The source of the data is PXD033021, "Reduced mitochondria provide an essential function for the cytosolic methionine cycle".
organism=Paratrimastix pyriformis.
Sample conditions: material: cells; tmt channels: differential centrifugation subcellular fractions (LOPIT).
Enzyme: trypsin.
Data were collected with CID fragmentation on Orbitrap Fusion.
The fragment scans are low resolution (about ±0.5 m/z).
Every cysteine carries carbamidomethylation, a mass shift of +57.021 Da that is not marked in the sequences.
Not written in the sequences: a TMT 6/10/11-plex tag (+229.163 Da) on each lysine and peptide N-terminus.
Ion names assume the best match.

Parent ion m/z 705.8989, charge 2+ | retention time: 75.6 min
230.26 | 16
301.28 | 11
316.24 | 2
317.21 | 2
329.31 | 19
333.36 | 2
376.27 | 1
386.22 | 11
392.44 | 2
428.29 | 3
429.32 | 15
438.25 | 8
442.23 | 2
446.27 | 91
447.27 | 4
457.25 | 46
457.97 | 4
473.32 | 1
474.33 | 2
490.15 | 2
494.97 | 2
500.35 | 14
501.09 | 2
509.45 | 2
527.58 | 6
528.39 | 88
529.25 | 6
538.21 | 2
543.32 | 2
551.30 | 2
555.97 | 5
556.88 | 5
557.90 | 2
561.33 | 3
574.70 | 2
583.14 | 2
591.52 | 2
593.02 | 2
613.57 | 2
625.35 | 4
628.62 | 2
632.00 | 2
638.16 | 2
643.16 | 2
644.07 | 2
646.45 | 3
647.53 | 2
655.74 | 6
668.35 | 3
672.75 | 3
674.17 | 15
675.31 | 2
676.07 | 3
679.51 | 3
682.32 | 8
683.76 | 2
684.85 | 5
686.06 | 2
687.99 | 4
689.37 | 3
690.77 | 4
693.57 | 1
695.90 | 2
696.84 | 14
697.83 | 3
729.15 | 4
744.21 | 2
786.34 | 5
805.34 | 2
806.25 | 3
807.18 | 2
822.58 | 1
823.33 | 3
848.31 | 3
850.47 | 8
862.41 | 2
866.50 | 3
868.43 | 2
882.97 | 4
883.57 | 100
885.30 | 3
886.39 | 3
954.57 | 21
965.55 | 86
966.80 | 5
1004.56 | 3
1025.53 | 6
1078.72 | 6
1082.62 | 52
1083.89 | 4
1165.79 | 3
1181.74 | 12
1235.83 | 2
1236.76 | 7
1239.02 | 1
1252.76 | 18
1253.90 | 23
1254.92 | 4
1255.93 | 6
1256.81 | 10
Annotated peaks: y3 +SAR = 333.36, y4 +L = 446.27, y5 +D = 561.33, y8 +GPA = 786.34, y9 +P = 883.57, y10 +A = 954.57, y11 +A = 1025.53, y12 +G = 1082.62, b1 +V = 329.31, b2 +G = 386.22, b3 +A = 457.25, b4 +A = 528.39, b5 +P = 625.35, b6 +G = 682.32, b8 +PA = 850.47, b9 +D = 965.55, b10 +L = 1078.72, b11 +S = 1165.79, b12 +A = 1236.76, y3-NH3 = 316.24, y4-H2O = 428.29, y9-NH3 = 866.50, a1 = 301.28, a4 = 500.35, a3 or y4-NH3 = 429.32, p-H2O++ = 696.84, y4 isotope = 447.27, b4 isotope = 529.25
Assignment: VGAAPGPADLSAR
Est. probability: 99%
Modified residues: only the fixed ones
Molecular formula: C58[13C]4H104N17[15N]O19
Calculated mass: 1409.7830 Da
Intensity explained: 70%
Cleavages seen: 11 of 12
Organism: Paratrimastix pyriformis
Precursor neutral mass: 1409.783 Da